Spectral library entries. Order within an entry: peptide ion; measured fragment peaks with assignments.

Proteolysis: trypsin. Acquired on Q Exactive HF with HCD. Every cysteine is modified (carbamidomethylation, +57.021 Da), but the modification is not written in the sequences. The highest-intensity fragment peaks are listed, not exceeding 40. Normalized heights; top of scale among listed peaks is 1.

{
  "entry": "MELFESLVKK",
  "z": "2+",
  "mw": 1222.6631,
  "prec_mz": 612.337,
  "moz": [102.055, 104.053, 120.081, 129.102, 130.086, 136.075, 147.113, 166.061, 175.119, 175.507, 188.073, 197.128, 204.244, 233.094, 261.090, 275.208, 276.166, 302.081, 374.172, 375.362, 381.271, 488.915, 574.395, 692.350, 703.425, 791.383, 839.434, 850.500, 940.470, 944.508, 963.588, 1101.289],
  "rel_int": [0.084, 0.225, 0.449, 0.541, 0.119, 0.182, 0.149, 0.121, 0.128, 0.086, 0.188, 0.107, 0.086, 0.448, 1.000, 0.173, 0.097, 0.780, 0.192, 0.106, 0.096, 0.113, 0.122, 0.130, 0.112, 0.101, 0.115, 0.352, 0.106, 0.151, 0.532, 0.102],
  "ann": ["imm E", "imm M", "imm F", "y1-H2O", "y1-NH3", "", "y1", "", "", "", "", "", "", "a2", "b2", "y2", "", "", "b3", "", "", "", "y5", "", "y6", "", "", "y7", "", "", "y8", ""]
}
Confidence: secure, 99%